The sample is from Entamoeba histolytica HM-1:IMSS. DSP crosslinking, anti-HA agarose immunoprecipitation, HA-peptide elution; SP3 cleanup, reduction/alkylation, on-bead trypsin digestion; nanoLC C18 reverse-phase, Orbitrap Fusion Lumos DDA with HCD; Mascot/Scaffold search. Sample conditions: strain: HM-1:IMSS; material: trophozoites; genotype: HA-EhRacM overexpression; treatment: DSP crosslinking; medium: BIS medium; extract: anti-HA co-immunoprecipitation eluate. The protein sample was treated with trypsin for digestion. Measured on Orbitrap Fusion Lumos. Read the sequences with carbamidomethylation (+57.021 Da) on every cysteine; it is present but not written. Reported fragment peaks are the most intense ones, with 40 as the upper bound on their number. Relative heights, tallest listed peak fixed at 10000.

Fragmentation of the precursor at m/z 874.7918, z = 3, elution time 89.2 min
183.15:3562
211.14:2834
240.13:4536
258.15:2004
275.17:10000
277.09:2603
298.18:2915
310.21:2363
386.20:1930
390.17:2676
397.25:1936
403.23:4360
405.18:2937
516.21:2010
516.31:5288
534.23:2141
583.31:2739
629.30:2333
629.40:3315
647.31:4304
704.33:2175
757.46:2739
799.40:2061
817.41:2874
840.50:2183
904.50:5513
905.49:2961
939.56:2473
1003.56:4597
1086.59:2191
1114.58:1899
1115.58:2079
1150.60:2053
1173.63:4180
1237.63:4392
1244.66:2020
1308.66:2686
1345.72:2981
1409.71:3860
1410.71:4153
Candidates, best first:
#1 MTTNITEIIPLSESNQLIIYSNK [low, 40%]
What each peak is: 1086.59 (a10+), 1114.58 (b10+), 1115.58 (b10+ isotope), 1308.66 (y11+)